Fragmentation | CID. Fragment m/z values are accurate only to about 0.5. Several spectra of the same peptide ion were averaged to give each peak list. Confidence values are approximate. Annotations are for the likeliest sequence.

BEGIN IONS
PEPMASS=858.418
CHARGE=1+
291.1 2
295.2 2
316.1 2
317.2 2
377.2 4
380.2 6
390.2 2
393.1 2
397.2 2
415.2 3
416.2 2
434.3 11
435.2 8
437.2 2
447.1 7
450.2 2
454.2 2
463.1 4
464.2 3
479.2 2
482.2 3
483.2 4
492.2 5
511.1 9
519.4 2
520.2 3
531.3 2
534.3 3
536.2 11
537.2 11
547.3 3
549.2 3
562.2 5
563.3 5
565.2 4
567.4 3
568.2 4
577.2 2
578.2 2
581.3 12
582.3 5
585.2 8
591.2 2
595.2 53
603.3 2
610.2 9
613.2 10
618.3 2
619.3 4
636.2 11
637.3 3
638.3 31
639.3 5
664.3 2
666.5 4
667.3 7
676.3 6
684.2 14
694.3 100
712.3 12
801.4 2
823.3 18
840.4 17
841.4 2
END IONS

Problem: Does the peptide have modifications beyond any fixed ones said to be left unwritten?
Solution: Nope.

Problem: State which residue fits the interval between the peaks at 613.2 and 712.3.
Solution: The gap equals 99.1 and corresponds to valine (V), which has a residue mass of 99.1.

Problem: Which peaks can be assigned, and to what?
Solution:
  434.3 y4
  581.3 y5
  582.3 y5 M+1
  595.2 b6-H2O
  613.2 b6
  638.3 y6
  639.3 y6 M+1
  694.3 b7-H2O
  712.3 b7
  840.4 parent-H2O

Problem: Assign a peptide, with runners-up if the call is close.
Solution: {"GYGFGMVK": "secure"}

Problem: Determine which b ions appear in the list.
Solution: b6 and b7.

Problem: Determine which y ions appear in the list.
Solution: y4, y5 and y6.

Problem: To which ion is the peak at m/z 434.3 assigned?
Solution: The ion at m/z 434.3 is y4, corresponding to the last 4 residues (GMVK), charge 1+.